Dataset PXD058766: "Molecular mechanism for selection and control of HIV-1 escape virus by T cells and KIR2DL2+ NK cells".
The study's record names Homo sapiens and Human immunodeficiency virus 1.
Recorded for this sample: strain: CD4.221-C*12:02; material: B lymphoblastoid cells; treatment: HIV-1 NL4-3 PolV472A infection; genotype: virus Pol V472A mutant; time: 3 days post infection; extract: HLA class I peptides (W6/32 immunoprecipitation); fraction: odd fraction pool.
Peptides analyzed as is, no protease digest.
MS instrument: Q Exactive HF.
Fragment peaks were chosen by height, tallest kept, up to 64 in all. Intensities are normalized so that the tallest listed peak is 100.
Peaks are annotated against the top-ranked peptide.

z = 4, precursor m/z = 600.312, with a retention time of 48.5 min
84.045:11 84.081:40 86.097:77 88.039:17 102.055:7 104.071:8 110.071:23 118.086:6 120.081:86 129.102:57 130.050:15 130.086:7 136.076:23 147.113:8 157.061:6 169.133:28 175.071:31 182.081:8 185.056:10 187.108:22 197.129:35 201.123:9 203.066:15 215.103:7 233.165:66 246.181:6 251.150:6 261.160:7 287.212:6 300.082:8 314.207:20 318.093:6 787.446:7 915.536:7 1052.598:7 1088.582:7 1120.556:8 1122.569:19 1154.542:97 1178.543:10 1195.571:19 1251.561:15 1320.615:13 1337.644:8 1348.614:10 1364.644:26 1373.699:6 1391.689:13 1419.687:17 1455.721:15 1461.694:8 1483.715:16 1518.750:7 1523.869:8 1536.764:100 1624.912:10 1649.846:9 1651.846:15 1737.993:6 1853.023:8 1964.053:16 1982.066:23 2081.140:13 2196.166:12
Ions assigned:
84.045: immonium E-H2O
84.081: immonium K-NH3
86.097: immonium L/I
88.039: a1
102.055: immonium E
110.071: immonium H
129.102: y1-H2O
130.086: y1-NH3
136.076: immonium Y
147.113: y1
175.071: a2
185.056: b2-H2O
203.066: b2
246.181: y2
300.082: b3-H2O
318.093: b3
787.446: y6
915.536: y7
1052.598: y8
1523.869: y12
1624.912: y13
1737.993: y14
1853.023: y15
1964.053: y16-H2O
1982.066: y16
2081.140: y17
2196.166: y18
Proposed peptides: {"DSDVEDLTKETLHKQYHLVK": "99%"}
PTMs: none
Intensity explained: 37%
Bond coverage: 12 of 19
Protein's organism: Homo sapiens
Residues whose order the peaks leave open: D1-S2, K9-L12, Q15-L18